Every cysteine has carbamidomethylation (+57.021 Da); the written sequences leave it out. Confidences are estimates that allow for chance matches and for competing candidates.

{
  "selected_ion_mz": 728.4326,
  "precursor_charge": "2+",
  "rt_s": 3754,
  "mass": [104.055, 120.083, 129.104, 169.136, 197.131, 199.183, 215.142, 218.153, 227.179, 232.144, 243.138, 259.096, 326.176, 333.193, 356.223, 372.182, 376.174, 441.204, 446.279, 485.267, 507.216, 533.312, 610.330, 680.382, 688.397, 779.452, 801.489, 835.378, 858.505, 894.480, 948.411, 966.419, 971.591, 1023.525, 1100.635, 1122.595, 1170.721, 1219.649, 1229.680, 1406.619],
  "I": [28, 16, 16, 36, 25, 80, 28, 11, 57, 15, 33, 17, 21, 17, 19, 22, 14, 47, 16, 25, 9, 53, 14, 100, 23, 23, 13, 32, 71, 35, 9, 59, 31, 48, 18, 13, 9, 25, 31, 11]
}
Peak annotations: [(218.15, "y2"), (688.40, "y6"), (801.49, "y7"), (858.51, "y8"), (971.59, "y9"), (1100.64, "y10"), (1229.68, "y11"), (227.18, "b2"), (356.22, "b3"), (485.27, "b4"), (129.10, "y1-H2O"), (199.18, "a2"), (372.18, "internal-LEE")]
Peptide matches:
1. LLEELGIEDLLAK [confident, 99%]
Modified residues: none; Formula: C66H114N14O22; Matched intensity: 36%; Backbone bonds with an ion: 7 of 12; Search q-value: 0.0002; Species: Brochothrix thermosphacta; Measured neutral mass: 1454.851 Da

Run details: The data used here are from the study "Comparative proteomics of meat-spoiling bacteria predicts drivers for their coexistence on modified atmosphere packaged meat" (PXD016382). The sample: material: bacterial cells; medium: meat simulation medium; time: exponential growth phase. Protease: trypsin. Instrument: Q Exactive HF-X (fragmentation by HCD).